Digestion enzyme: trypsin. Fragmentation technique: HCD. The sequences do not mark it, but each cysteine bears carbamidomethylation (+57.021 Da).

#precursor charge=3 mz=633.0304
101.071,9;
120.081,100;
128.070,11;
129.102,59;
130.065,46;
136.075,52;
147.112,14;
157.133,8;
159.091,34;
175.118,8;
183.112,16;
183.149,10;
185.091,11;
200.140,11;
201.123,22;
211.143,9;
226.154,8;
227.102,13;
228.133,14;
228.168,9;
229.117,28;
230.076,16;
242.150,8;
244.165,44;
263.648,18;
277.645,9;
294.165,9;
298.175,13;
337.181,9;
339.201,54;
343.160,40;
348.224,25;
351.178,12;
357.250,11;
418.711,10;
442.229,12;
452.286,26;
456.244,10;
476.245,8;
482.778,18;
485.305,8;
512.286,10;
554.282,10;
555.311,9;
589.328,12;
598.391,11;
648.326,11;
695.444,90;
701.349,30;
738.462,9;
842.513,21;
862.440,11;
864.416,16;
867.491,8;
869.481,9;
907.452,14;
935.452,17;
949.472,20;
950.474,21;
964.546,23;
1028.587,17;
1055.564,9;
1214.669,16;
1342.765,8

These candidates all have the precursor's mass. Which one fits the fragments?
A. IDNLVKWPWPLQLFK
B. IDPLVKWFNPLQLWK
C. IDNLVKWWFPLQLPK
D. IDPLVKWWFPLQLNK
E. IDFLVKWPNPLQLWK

Answer C: IDNLVKWWFPLQLPK.

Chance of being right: 99%
Assigned peaks:
| m/z | ion |
|---|---|
| 147.112 | y1+ |
| 244.165 | y2+ |
| 357.250 | y3+ |
| 485.305 | y4+ |
| 598.391 | y5+ |
| 695.444 | y6+ |
| 348.224 | y6++ |
| 842.513 | y7+ |
| 1028.587 | y8+ |
| 1214.669 | y9+ |
| 1342.765 | y10+ |
| 229.117 | b2+ |
| 343.160 | b3+ |
| 456.244 | b4+ |
| 555.311 | b5+ |
| 869.481 | b7+ |
| 1055.564 | b8+ |
| 129.102 | y1-H2O+ |
| 226.154 | y2-H2O+ |
| 201.123 | a2+ |
| 183.149 | internal-PL-CO |
| 200.140 | internal-NL-CO |
| 211.143 | internal-PL |
| 228.133 | internal-NL |
| 228.168 | internal-VK |
| 230.076 | internal-DN |
| 242.150 | internal-LQ |
| 339.201 | internal-PLQ |
| 442.229 | internal-DNLV |
| 452.286 | internal-PLQL |
| 648.326 | internal-KWWF |
| 101.071 | Imm-Q |
| 120.081 | Imm-F |
| 159.091 | Imm-W |